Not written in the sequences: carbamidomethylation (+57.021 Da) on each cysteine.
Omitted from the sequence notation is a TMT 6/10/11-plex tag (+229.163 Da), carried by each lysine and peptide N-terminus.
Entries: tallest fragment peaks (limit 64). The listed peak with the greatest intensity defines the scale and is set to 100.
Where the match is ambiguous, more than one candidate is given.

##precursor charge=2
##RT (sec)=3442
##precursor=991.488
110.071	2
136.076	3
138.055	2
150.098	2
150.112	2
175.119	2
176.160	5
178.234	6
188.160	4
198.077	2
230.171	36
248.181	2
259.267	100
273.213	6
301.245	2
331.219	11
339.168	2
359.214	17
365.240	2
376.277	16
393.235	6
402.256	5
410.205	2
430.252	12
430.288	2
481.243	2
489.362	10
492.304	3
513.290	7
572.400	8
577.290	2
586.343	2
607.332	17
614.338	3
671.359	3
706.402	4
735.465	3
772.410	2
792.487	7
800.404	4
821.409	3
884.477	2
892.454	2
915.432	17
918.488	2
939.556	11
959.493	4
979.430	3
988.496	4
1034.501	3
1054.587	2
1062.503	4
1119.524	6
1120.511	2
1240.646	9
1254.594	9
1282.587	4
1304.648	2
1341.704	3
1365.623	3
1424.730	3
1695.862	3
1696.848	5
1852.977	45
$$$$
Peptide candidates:
1. EAM(+15.99)TGEDFGYM(+15.99)LK (prob. 0.99)
Modifications: oxidation on M3 and oxidation on M11; Elemental formula: C81[13C]8H138N16[15N]2O28S2; Intensity explained: 44%; Backbone bonds with an ion: 7 of 12; Protein match: N-acetyldiaminopimelate deacetylase (ykuR, O34916); Precursor neutral mass: 1980.961 Da; Residues the ladder does not order: G5-D7, F8-M11
What each peak is: 136.076: immonium Y, 230.171: intact tag, 331.219: a1, 359.214: b1, 376.277: y1, 402.256: a2, 430.252: b2, 489.362: y2, 513.290: b3-CH4SO, 572.400: y3-CH4SO, 577.290: b3, 614.338: b4-CH4SO, 671.359: b5-CH4SO, 735.465: y4-CH4SO, 792.487: y5-CH4SO, 800.404: b6-CH4SO, 915.432: b7-CH4SO, 939.556: y6-CH4SO, 959.493: precursor-CH4SO++, 979.430: b7, 1054.587: y7-CH4SO, 1062.503: b8-CH4SO, 1119.524: b9-CH4SO, 1240.646: y9-CH4SO, 1282.587: b10-CH4SO, 1304.648: y9, 1341.704: y10-CH4SO

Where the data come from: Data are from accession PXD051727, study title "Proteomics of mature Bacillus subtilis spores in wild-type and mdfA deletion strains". The sample originates from Bacillus subtilis PY79. Experimental condition: strain: PY79; material: mature spores; extract: high pH reversed-phase peptide fraction; fraction: 2. Digestion: trypsin. MS/MS acquired on Orbitrap Fusion.